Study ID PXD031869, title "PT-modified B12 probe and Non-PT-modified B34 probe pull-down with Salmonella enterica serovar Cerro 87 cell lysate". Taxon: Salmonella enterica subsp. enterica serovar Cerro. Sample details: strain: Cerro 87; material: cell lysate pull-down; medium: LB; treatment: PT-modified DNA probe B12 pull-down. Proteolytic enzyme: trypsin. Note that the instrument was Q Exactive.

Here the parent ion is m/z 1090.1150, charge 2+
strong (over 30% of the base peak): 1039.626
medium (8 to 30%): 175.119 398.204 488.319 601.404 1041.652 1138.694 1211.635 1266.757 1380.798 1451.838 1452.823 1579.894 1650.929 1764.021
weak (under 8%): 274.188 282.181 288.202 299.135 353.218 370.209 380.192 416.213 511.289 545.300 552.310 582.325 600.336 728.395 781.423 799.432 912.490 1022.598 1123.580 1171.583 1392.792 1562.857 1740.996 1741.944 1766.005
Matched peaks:
175.12 → y1
288.20 → y2
299.14 → b4-18
398.20 → b5-18
416.21 → b5
488.32 → y4
511.29 → b6-18
552.31 → internal PQNVL
582.33 → b7-18
600.34 → b7
601.40 → y5
728.40 → b8
781.42 → b9-18
799.43 → b9
1022.60 → y9-17
1039.63 → y9
1123.58 → b12-17
1138.69 → y10
1266.76 → y11
1380.80 → y12
1451.84 → y13
1562.86 → y14-17
1579.89 → y14
1650.93 → y15
1764.02 → y16
Leading candidate: AGTSVLAQANQVPQNVLSLLR (99%)
Modifications: none | Formula: C94H163N29O30 | Monoisotopic mass: 2178.2121 Da | Explained intensity: 77% | Backbone bonds with an ion: 12 of 20 | Order taken from the database: A1-V5, P13-V16, S18-L19